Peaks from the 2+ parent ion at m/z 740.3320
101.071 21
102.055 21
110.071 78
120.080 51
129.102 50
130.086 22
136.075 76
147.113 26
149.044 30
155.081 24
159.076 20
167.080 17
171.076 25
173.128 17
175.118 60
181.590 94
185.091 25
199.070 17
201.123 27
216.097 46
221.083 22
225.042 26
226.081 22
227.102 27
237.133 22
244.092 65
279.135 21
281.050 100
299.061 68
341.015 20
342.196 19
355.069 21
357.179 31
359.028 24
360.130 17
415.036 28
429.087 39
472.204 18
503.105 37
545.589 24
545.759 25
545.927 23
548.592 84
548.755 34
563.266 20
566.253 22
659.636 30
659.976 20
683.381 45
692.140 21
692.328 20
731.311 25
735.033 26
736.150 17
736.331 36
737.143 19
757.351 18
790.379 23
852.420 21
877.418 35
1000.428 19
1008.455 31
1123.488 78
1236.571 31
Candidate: NEIDMSNIQEMR [99%]
Calculated mass: 1478.6494 Da; Precursor neutral mass: 1478.649 Da; Order not shown by the fragments: N1-E2, N7-I8, Q9-M11
Fragment annotation: y1 at 175.118; y4 at 563.266; y6 at 790.379; y7 at 877.418; y8 at 1008.455; y9 at 1123.488; y10 at 1236.571; b2 at 244.092; b3 at 357.179; b4 at 472.204; b2-H2O at 226.081; a2 at 216.097; Q immonium at 101.071; E immonium at 102.055

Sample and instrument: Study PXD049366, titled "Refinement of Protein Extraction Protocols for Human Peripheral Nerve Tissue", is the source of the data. Sample organism: Homo sapiens. The sample: material: sural nerve tissue, fresh frozen; extract: RIPA buffer then 8 M urea, Bullet Blender; dose: 4700 µg tissue. Protease for the digest: trypsin. These are HCD spectra acquired on Orbitrap Eclipse.